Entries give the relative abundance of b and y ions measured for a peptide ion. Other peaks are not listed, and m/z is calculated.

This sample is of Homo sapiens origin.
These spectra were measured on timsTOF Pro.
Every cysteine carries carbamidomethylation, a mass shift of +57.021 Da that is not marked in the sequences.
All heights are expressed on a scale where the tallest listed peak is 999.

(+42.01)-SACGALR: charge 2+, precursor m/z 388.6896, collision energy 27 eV
[288.203,588] = y2,
[359.240,529] = y3,
[416.262,999] = y4,
[602.260,353] = b6,
[647.329,490] = y6

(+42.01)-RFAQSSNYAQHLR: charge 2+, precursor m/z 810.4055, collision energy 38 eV
[288.203,343] = y2,
[346.187,999] = b2,
[425.262,731] = y3,
[1195.549,686] = b10,
[1332.608,522] = b11,
[1421.692,924] = y12,
[1445.692,164] = b12

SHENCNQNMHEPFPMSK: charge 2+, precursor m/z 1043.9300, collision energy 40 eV
[225.098,884] = b2,
[462.238,423] = y4,
[628.214,999] = b5,
[706.359,922] = y6,
[972.461,384] = y8,
[1217.544,384] = y10,
[1381.501,845] = b11

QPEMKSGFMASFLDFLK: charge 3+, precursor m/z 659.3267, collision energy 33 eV
[260.197,671] = y2,
[351.168,583] = b6 2+,
[355.161,464] = b3,
[407.265,999] = y3,
[453.213,503] = b8 2+,
[522.292,384] = y4,
[609.815,264] = y10 2+,
[614.297,727] = b5,
[635.376,527] = y5,
[671.302,400] = b12 2+,
[727.844,280] = b13 2+,
[782.445,96] = y6,
[785.357,456] = b14 2+,
[858.892,607] = b15 2+,
[869.477,80] = y7,
[915.434,168] = b16 2+,
[1454.681,272] = b13

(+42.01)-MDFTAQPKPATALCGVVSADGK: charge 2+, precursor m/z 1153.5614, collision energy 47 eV
[319.161,760] = y3,
[390.198,477] = y4,
[436.154,820] = b3,
[477.230,328] = y5,
[537.201,999] = b4,
[576.299,805] = y6,
[608.238,373] = b5,
[732.389,149] = y8,
[736.297,358] = b6,
[1301.620,179] = b12,
[1345.678,790] = y14,
[1570.826,179] = y16

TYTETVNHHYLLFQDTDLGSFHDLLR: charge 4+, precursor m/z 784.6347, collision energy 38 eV
[265.118,868] = b2,
[327.190,607] = y5 2+,
[366.166,453] = b3,
[400.724,292] = y6 2+,
[401.287,261] = y3,
[472.751,999] = y8 2+,
[495.209,200] = b4,
[516.314,169] = y4,
[529.293,238] = y9 2+,
[542.246,315] = b9 2+,
[596.256,323] = b5,
[623.778,330] = b10 2+,
[637.330,384] = y11 2+,
[653.373,392] = y5,
[680.320,261] = b11 2+,
[694.844,638] = y12 2+,
[736.862,207] = b12 2+,
[758.873,169] = y13 2+,
[800.441,361] = y6,
[810.396,292] = b13 2+,
[832.407,476] = y14 2+,
[874.426,323] = b14 2+,
[887.473,323] = y7,
[944.495,622] = y8,
[945.491,284] = y16 2+,
[946.427,284] = b8,
[982.463,269] = b16 2+,
[1039.976,377] = b17 2+,
[1057.579,177] = y9,
[1083.485,169] = b9,
[1096.518,361] = b18 2+,
[1164.082,453] = y19 2+,
[1242.079,223] = b21 2+,
[1246.549,400] = b10,
[1388.680,169] = y12

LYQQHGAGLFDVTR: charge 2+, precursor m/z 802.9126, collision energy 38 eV
[276.167,326] = y2,
[277.155,561] = b2,
[375.235,999] = y3,
[405.213,112] = b3,
[490.262,281] = y4,
[533.272,741] = b4,
[637.330,595] = y5,
[670.331,786] = b5,
[727.352,662] = b6,
[750.414,370] = y6,
[798.389,606] = b7,
[807.436,819] = y7,
[855.411,303] = b8,
[878.473,112] = y8,
[935.495,831] = y9,
[968.495,225] = b9,
[1072.553,281] = y10,
[1200.612,225] = y11,
[1230.590,123] = b11,
[1328.671,112] = y12,
[1329.659,123] = b12

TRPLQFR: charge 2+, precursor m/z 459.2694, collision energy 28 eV
[258.156,222] = b2,
[322.187,83] = y2,
[355.209,29] = b3,
[450.246,157] = y3,
[468.293,80] = b4,
[563.330,163] = y4,
[596.352,209] = b5,
[660.383,999] = y5,
[743.420,104] = b6

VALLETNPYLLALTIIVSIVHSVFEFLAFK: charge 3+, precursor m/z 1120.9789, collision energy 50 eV
[284.197,450] = b3,
[397.281,833] = b4,
[478.302,699] = y4,
[526.324,733] = b5,
[625.371,849] = y5,
[627.371,383] = b6,
[741.414,366] = b7,
[901.482,433] = y7,
[1067.619,616] = y19 2+,
[1310.761,882] = y23 2+,
[1323.710,583] = y11,
[1418.307,166] = y25 2+,
[1482.828,999] = y26 2+